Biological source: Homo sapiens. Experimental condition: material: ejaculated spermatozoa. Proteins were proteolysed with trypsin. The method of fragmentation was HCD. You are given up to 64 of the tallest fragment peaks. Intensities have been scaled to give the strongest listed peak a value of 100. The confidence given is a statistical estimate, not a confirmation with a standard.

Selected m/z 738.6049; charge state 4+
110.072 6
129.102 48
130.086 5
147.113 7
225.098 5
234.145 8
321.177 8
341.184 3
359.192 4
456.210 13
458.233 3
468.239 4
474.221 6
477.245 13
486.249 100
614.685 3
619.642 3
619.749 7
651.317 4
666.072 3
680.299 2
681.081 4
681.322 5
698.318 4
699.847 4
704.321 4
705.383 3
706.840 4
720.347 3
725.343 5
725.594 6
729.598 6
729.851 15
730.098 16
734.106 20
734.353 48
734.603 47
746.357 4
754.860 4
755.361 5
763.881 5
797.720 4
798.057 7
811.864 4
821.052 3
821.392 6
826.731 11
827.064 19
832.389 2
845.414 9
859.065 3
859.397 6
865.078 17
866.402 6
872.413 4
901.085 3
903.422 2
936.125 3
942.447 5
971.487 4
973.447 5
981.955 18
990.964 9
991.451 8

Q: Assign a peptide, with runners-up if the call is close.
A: ETKN[Deamidated]SHQNKGHYQNVVDVREEHSSK
Posterior probability: 95%

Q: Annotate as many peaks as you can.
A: 110.07 is imm. H; 129.10 is y1-H2O; 130.09 is y1-NH3; 147.11 is y1; 225.10 is int(SH); 234.15 is y2; 321.18 is y3; 341.18 is b3-H2O; 359.19 is b3; 456.21 is b4-H2O; 458.23 is y4; 474.22 is b4; 477.25 is y8-H2O++; 486.25 is y8++; 680.30 is b6-H2O; 681.08 is y23++++; 698.32 is b6; 699.85 is y12++; 704.32 is b12-H2O++; 734.11 is parent-H2O++++; 734.35 is parent-NH3++++; 734.60 is parent-NH3++++ M+1; 755.36 is y13-NH3++; 763.88 is y13++; 797.72 is y20+++; 798.06 is y20+++ M+1; 826.73 is y21+++; 827.06 is y21+++ M+1; 845.41 is y14++; 865.08 is y22+++; 872.41 is y7; 942.45 is y16++; 971.49 is y8; 981.96 is b17-H2O++; 990.96 is b17++